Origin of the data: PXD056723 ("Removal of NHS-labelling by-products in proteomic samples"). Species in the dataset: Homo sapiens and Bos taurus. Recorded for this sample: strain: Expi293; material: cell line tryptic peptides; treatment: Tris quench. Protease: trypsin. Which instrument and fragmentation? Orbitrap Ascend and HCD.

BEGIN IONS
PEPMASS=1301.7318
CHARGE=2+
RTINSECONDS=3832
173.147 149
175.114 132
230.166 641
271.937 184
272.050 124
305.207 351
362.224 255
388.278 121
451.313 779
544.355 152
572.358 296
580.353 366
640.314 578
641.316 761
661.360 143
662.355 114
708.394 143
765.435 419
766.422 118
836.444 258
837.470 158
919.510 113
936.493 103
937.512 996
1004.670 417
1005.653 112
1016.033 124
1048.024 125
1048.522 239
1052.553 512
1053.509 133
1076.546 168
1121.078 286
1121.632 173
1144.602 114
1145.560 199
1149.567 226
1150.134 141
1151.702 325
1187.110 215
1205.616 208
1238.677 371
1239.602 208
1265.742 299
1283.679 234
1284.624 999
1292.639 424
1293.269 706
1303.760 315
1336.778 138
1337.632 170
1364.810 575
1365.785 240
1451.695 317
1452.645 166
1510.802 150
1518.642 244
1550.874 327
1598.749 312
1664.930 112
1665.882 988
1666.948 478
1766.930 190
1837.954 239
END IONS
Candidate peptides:
- (tmtpro)-GPIK(tmtpro)FNVWDTAGQEK(tmtpro)	0.90
Modified residues: a TMTpro tag on the N-terminus, a TMTpro tag on K4 and a TMTpro tag on K15
Share of listed intensity explained: 19%
Backbone bonds with an ion: 6 of 14
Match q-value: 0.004
Matched peaks: 305.207 is whole tag | 451.313 is y1 | 572.358 is b3 | 580.353 is y2 | 765.435 is y4 | 919.510 is b11^2+ | 937.512 is y6 | 1004.670 is b4